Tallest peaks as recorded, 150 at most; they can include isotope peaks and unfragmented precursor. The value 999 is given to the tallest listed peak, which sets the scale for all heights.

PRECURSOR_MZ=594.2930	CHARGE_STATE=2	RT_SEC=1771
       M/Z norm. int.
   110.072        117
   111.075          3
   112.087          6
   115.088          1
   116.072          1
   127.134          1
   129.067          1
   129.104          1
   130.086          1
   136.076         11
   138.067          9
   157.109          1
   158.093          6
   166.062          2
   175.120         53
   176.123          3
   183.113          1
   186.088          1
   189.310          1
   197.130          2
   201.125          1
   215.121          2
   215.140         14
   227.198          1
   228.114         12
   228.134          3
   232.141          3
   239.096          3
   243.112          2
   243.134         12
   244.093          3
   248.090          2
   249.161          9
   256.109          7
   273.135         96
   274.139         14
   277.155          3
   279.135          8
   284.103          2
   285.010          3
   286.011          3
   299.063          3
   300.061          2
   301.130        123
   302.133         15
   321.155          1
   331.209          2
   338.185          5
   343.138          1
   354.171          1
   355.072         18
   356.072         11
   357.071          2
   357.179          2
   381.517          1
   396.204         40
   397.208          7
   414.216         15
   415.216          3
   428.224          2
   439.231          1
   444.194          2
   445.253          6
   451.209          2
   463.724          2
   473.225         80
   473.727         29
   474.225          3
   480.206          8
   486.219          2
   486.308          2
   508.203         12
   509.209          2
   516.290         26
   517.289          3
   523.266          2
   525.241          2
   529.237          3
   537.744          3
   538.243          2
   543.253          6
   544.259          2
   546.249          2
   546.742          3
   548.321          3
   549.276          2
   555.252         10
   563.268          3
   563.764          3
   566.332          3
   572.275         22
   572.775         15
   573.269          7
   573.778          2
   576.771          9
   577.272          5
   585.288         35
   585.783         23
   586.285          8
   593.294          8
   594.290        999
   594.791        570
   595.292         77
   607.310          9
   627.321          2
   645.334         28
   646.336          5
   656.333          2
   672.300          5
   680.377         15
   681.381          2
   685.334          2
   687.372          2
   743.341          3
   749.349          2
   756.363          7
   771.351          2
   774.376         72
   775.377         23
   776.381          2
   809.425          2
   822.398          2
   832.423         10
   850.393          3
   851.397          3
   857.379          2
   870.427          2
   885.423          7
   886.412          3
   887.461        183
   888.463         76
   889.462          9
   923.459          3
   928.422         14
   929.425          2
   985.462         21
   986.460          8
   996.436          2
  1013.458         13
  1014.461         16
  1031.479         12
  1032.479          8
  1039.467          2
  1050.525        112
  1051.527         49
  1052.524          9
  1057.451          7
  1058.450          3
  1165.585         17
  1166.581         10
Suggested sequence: HYIEEANVGR
ID confidence: fairly confident, 90%
Other candidates: none found
PTMs: none
Formula: C51H78N16O17
Protein: DDB1- and CUL4-associated factor 10 (DCAF10, Q5QP82)
Residues: 463-472
Protein's organism: Homo sapiens
Precursor neutral mass: 1186.571 Da
Order taken from the database: none
Fragment annotation: [(110.07, "imm(H)"), (111.08, "imm(H) iso1"), (112.09, "imm(R-NH3)"), (136.08, "imm(Y)"), (157.11, "y_1-H2O"), (158.09, "y_1-NH3"), (175.12, "y_1"), (176.12, "y_1 iso1"), (186.09, "internal AN"), (215.14, "internal IE-CO"), (232.14, "y_2"), (243.13, "internal IE"), (249.16, "internal YI-CO"), (273.14, "a_2"), (274.14, "a_2 iso1"), (277.16, "internal YI"), (301.13, "b_2"), (302.13, "b_2 iso1"), (331.21, "y_3"), (396.20, "b_3-H2O"), (397.21, "b_3-H2O iso1"), (414.22, "b_3"), (415.22, "b_3 iso1"), (428.22, "y_4-NH3"), (445.25, "y_4"), (516.29, "y_5"), (517.29, "y_5 iso1"), (525.24, "b_4-H2O"), (543.25, "b_4"), (544.26, "b_4 iso1"), (585.29, "p-H2O²⁺"), (627.32, "y_6-H2O"), (645.33, "y_6"), (646.34, "y_6 iso1"), (672.30, "b_5"), (743.34, "b_6"), (756.36, "y_7-H2O"), (774.38, "y_7"), (775.38, "y_7 iso1"), (776.38, "y_7 iso2"), (857.38, "b_7"), (870.43, "y_8-NH3"), (887.46, "y_8"), (888.46, "y_8 iso1"), (889.46, "y_8 iso2"), (996.44, "b_9-NH3"), (1050.53, "y_9"), (1051.53, "y_9 iso1"), (1052.52, "y_9 iso2")]

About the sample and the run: Sampled organism(s): Homo sapiens. The method of fragmentation was HCD.